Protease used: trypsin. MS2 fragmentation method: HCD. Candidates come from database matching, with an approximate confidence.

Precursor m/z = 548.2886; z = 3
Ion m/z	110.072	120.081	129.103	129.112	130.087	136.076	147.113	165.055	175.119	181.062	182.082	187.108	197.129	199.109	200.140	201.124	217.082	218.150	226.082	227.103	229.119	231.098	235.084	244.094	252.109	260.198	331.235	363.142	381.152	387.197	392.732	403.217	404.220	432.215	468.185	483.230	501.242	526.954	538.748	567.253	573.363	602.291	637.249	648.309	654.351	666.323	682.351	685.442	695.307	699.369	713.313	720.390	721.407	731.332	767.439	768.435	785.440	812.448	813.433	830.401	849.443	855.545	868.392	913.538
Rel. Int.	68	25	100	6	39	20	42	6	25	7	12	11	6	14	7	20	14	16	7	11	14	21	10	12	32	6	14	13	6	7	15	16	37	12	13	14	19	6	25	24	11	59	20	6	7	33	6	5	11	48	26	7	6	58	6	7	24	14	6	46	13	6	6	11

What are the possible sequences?
HNESVVKEM[Oxidation]LELAK
P(correct): 0.99
Competing matches: none

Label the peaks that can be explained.
  129.103 y1-H2O
  110.072 imm H
  147.113 y1
  130.087 y1-NH3
  666.323 b6
  252.109 b2
  567.253 b5
  785.440 y7-CH4SO
  201.124 y2-NH3
  218.150 y2
  331.235 y3
  849.443 y7
  468.185 b4
  363.142 b3-H2O
  913.538 y8-CH4SO
  573.363 y5
  235.084 b2-NH3
  200.140 y2-H2O
  720.390 y6
  226.082 b4-NH3++
  648.309 b6-H2O
  526.954 p-CH4SO+++
  381.152 b3

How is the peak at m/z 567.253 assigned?
The peak at m/z 567.253 is the ion b5, which here means the first 5 residues (HNESV), charge 1+.

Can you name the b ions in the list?
b2, b3, b4, b5 and b6.

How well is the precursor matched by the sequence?
The calculated value is m/z 548.2871, and the resulting error is +2.7 ppm.

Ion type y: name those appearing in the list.
y1, y2, y3, y5, y6 and y7.